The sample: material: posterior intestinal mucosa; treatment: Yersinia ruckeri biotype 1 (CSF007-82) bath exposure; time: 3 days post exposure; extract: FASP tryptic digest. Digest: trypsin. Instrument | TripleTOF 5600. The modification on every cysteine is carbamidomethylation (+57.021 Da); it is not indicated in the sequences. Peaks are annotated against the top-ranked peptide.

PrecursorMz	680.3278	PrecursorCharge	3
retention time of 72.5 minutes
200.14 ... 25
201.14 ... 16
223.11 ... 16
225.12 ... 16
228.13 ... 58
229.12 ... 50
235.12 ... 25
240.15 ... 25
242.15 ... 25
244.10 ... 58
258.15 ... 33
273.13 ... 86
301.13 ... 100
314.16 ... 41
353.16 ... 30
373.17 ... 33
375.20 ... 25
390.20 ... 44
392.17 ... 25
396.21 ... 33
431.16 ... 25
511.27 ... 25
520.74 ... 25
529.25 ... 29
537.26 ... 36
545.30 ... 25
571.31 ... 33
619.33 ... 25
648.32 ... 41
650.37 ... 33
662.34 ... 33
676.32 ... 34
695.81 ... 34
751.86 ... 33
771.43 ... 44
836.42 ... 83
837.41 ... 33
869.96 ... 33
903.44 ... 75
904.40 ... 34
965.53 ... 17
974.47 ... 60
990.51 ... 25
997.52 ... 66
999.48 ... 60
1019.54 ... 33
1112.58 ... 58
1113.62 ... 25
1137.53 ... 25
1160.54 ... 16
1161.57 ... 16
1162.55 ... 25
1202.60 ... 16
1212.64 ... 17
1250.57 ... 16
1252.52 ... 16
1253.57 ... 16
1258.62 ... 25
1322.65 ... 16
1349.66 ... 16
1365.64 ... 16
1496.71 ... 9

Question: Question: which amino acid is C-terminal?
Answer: That is lysine (K).

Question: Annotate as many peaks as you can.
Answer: {"258.15": "y2-H2O", "273.13": "a2", "301.13": "b2", "373.17": "y3-NH3", "390.20": "y3", "396.21": "b3-H2O", "520.74": "b8++", "537.26": "y4", "676.32": "b5", "751.86": "b12++", "836.42": "y7", "903.44": "b7", "999.48": "y8", "1250.57": "y10"}

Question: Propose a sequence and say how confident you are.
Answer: HYLDFINHYADLFNEK
Conf.: 0.99

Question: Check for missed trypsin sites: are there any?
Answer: It has none.

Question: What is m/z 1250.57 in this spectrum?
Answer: The ion y10 gives the peak at m/z 1250.57; it corresponds to the last 10 residues (NHYADLFNEK), charge 1+.

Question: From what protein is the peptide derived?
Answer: Cytoplasmic dynein 1 heavy chain 1 (DYNC1H1, A0A8C7Q562), residues 3181 to 3196 (shared; other genes: 1).